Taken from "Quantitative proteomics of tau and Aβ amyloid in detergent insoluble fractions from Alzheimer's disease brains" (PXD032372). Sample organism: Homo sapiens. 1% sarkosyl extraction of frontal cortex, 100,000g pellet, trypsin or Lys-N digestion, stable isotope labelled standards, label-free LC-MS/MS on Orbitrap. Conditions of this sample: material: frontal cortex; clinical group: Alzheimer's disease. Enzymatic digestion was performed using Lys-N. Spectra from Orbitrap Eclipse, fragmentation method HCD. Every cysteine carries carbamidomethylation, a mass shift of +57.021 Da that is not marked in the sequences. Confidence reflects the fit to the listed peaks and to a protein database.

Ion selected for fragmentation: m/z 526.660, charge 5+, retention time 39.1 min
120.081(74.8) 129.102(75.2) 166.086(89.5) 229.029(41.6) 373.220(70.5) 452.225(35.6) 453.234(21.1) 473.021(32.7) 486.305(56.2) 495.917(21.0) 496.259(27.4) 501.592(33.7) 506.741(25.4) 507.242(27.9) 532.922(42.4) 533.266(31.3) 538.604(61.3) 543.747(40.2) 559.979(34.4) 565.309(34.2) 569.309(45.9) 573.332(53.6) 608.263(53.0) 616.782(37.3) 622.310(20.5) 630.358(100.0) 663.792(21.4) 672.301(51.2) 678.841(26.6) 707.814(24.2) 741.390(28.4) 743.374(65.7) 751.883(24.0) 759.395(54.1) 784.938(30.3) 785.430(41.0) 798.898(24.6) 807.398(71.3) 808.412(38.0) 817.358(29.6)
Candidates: {"KEEKEAEEKAALEQPCEGSLTRP": "90%"}
Formula: C109H181N31O42S
Share of listed intensity explained: 38%
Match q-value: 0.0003
From protein: Complexin-2 (CPLX2, Q6PUV4)
Location: 75-97
Observed mass: 2628.264 Da
Residues whose order the peaks leave open: K1-A11, P15-C16, T21-P23
Peaks accounted for:
373.22,y3
486.31,y4
495.92,b13 3+
538.60,b14 3+
573.33,y5
622.31,b11 2+
630.36,y6
678.84,b12 2+
741.39,y7-H2O
743.37,b13 2+
759.40,y7
798.90,b14-NH3 2+
807.40,b14 2+